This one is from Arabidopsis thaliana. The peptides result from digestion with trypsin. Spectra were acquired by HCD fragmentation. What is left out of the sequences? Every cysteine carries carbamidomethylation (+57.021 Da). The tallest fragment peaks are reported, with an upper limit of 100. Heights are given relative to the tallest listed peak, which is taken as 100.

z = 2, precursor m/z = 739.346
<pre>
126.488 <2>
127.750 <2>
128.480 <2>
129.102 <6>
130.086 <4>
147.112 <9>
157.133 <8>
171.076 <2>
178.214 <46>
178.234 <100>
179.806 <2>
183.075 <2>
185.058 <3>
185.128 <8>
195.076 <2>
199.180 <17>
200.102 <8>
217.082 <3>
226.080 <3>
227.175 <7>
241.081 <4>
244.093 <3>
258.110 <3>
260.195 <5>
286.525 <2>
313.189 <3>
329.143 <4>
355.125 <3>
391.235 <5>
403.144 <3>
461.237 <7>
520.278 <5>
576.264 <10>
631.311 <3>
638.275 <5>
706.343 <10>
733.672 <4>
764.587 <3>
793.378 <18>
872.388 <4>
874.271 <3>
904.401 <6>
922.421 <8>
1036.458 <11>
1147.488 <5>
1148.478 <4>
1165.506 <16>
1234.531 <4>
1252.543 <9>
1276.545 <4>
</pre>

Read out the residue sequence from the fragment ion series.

In neutral form, the 2+ precursor at m/z 739.346 has a mass of 1476.677 Da.

y ladder as read from the C-terminus, with water plus a proton (19.018) as the base:
y1 147.112: +128.094 = K
y2 260.195: +113.083 = L/I
y3 391.235: +131.040 = M
y4 520.278: +129.043 = E
y? 706.343: +186.065 = possibly W, or A + D, or E + G (order not shown)
y? 793.378: +87.035 = S
y? 922.421: +129.043 = E
y? 1036.458: +114.037 = N
y? 1165.506: +129.048 = E
Remaining mass between the last y ion and MH+: 312.18 = unidentified residues

Here is the b series, read from the N-terminus and starting from a proton (1.007):
b2 185.128: +184.121 = possibly A + L/I (order not shown)
b3 313.189: +128.061 = Q

These steps get as far as [184.121 Da]QENES[186.065 Da]EMLK, leaving the gaps open. I and L are not distinguished.

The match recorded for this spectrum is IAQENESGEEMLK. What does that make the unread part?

IA accounts for the 184.121 gap (calc. 184.121).
GE accounts for the 186.065 gap (calc. 186.064).
Its calculated mass is 1476.677 Da, and the precursor gives 1476.677.

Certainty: 99%
Peak identities: 147.11 is y1 +K | 260.20 is y2 +L | 391.24 is y3 +M | 520.28 is y4 +E | 706.34 is y6 +GE | 793.38 is y7 +S | 922.42 is y8 +E | 1036.46 is y9 +N | 1165.51 is y10 +E | 185.13 is b2 +IA | 313.19 is b3 +Q | 129.10 is y1-H2O | 130.09 is y1-NH3 | 631.31 is y5-H2O | 904.40 is y8-H2O | 1147.49 is y10-H2O | 1148.48 is y10-NH3 | 1276.55 is y11-NH3 | 638.28 is y11-H2O 2+ | 157.13 is a2 | 329.14 is internal-AQE | 403.14 is internal-ESGE